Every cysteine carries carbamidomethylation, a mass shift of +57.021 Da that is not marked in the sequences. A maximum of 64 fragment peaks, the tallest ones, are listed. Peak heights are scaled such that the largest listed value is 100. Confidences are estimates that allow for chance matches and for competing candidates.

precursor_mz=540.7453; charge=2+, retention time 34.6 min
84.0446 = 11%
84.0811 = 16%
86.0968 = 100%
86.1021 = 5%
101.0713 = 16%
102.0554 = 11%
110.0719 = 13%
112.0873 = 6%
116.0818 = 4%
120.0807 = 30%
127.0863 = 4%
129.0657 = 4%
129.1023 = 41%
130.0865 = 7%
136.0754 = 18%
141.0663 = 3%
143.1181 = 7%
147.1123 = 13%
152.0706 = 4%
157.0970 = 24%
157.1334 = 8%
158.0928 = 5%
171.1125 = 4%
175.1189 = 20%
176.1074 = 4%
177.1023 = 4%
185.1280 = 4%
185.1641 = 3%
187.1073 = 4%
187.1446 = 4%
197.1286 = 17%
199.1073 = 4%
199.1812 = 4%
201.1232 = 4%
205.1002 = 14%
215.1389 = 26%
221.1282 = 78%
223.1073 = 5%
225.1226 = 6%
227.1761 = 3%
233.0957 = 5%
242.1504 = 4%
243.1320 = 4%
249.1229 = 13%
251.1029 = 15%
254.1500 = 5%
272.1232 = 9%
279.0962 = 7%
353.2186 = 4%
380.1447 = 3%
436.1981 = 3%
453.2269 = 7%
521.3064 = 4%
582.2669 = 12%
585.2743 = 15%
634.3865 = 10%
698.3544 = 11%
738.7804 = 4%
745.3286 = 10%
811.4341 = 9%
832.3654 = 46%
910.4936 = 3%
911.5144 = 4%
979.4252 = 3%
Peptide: TFSYEFMR
Match confidence: 99%
PTMs: none
Matched intensity: 36%
Cleavages seen: 6 of 7
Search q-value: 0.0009
Protein: Transcriptional regulator, MarR family (HMP0721_2230, E6MJP5)
Measured neutral mass: 1079.476 Da
Assignments:
84.0446 = 11% <imm E-H2O>
84.0811 = 16% <n/a>
86.0968 = 100% <n/a>
86.1021 = 5% <n/a>
101.0713 = 16% <n/a>
102.0554 = 11% <imm E>
110.0719 = 13% <n/a>
112.0873 = 6% <imm R-NH3>
116.0818 = 4% <n/a>
120.0807 = 30% <imm F>
127.0863 = 4% <n/a>
129.0657 = 4% <n/a>
129.1023 = 41% <n/a>
130.0865 = 7% <n/a>
136.0754 = 18% <imm Y>
141.0663 = 3% <n/a>
143.1181 = 7% <n/a>
147.1123 = 13% <n/a>
152.0706 = 4% <n/a>
157.0970 = 24% <n/a>
157.1334 = 8% <n/a>
158.0928 = 5% <y(1)-NH3>
171.1125 = 4% <n/a>
175.1189 = 20% <y(1)>
176.1074 = 4% <n/a>
177.1023 = 4% <n/a>
185.1280 = 4% <n/a>
185.1641 = 3% <n/a>
187.1073 = 4% <n/a>
187.1446 = 4% <n/a>
197.1286 = 17% <n/a>
199.1073 = 4% <n/a>
199.1812 = 4% <n/a>
201.1232 = 4% <n/a>
205.1002 = 14% <n/a>
215.1389 = 26% <n/a>
221.1282 = 78% <a(2)>
223.1073 = 5% <n/a>
225.1226 = 6% <n/a>
227.1761 = 3% <n/a>
233.0957 = 5% <n/a>
242.1504 = 4% <n/a>
243.1320 = 4% <n/a>
249.1229 = 13% <b(2)>
251.1029 = 15% <n/a>
254.1500 = 5% <n/a>
272.1232 = 9% <n/a>
279.0962 = 7% <n/a>
353.2186 = 4% <n/a>
380.1447 = 3% <SYE internal>
436.1981 = 3% <y(3)-NH3>
453.2269 = 7% <y(3)>
521.3064 = 4% <n/a>
582.2669 = 12% <y(4)>
585.2743 = 15% <n/a>
634.3865 = 10% <n/a>
698.3544 = 11% <n/a>
738.7804 = 4% <n/a>
745.3286 = 10% <y(5)>
811.4341 = 9% <n/a>
832.3654 = 46% <y(6)>
910.4936 = 3% <n/a>
911.5144 = 4% <n/a>
979.4252 = 3% <y(7)>

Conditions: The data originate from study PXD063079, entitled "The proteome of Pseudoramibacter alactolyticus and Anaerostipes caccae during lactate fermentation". The study's record names Anaerostipes caccae and Pseudoramibacter alactolyticus. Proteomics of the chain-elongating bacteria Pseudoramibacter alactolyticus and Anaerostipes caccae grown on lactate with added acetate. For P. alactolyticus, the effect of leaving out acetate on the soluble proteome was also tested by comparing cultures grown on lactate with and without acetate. The sample: material: cells; time: mid-exponential phase. The digesting enzyme was trypsin. Tandem mass spectra were obtained on Q Exactive by means of HCD fragmentation.